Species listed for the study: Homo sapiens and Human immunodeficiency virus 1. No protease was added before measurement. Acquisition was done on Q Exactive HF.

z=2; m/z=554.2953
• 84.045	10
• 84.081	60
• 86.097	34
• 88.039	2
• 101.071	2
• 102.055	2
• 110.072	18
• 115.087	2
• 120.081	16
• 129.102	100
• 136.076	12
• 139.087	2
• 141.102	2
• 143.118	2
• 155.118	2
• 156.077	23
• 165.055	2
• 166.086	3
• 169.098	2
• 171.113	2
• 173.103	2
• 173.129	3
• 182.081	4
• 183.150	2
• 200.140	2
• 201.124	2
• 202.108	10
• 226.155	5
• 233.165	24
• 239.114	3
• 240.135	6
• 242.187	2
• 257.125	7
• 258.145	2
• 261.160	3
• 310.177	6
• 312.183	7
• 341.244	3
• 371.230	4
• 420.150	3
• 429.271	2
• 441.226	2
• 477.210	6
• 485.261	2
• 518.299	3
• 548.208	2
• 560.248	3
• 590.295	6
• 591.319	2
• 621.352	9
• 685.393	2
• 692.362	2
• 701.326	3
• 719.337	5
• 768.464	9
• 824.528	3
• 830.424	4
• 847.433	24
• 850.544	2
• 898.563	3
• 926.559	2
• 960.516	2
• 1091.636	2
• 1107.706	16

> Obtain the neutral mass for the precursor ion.
First m/z − 1.00728, then × 2: 1106.576 Da.

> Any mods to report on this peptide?
No, none.

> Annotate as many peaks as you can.
156.08 is y1 +H; 257.13 is y2 +T; 477.21 is y4 +GY; 590.30 is y5 +I; 719.34 is y6 +E; 847.43 is y7 +K; 960.52 is y8 +I; 261.16 is b2 +FI; 518.30 is b4 +KE; 239.11 is y2-H2O; 701.33 is y6-H2O; 233.17 is a2; 371.23 is int. IKE; 84.05 is E-H2O immonium; 84.08 is K-NH3 immonium; 86.10 is L/I immonium; 102.06 is E immonium; 110.07 is H immonium; 120.08 is F immonium; 136.08 is Y immonium

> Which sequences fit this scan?
FIKEIGYTH
Match confidence: secure